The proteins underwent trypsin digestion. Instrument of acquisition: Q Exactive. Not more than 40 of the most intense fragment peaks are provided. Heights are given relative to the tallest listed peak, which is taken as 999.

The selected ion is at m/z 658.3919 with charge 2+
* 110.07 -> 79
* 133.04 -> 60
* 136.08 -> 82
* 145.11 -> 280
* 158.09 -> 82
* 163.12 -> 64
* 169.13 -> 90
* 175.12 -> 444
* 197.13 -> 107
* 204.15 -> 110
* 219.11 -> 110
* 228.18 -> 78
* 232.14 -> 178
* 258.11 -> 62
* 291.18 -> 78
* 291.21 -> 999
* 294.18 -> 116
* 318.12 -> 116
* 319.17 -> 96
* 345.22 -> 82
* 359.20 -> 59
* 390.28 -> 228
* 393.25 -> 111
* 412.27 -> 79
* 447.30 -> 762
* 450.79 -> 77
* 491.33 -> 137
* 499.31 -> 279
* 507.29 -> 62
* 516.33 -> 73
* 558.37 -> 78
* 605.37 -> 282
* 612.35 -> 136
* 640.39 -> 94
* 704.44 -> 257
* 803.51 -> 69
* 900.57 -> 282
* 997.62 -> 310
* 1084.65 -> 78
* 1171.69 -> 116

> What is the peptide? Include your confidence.
(itraq4)-SSPPVVNTVK(itraq4)
How sure: 0.99

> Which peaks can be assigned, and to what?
[(145.11, "cleaved tag"), (169.13, "int. PV-CO"), (197.13, "int. PV"), (204.15, "a1"), (232.14, "b1"), (291.18, "a2"), (291.21, "y1"), (294.18, "int. PPV"), (319.17, "b2"), (390.28, "y2"), (393.25, "int. PPVV"), (450.79, "y7^2"), (491.33, "y3"), (499.31, "y8^2"), (507.29, "int. PPVVN"), (605.37, "y4"), (612.35, "b5"), (704.44, "y5"), (803.51, "y6"), (900.57, "y7"), (997.62, "y8"), (1084.65, "y9")]

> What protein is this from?
Carboxylesterase 1D (Ces1d, Q8VCT4), residues 21 to 30.

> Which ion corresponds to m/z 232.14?
The annotation at m/z 232.14 is b1, which stands for the first residue (S), charge 1+.

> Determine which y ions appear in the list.
y1, y2, y3, y4, y5, y6, y7, y8 and y9.

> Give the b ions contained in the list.
b1, b2 and b5.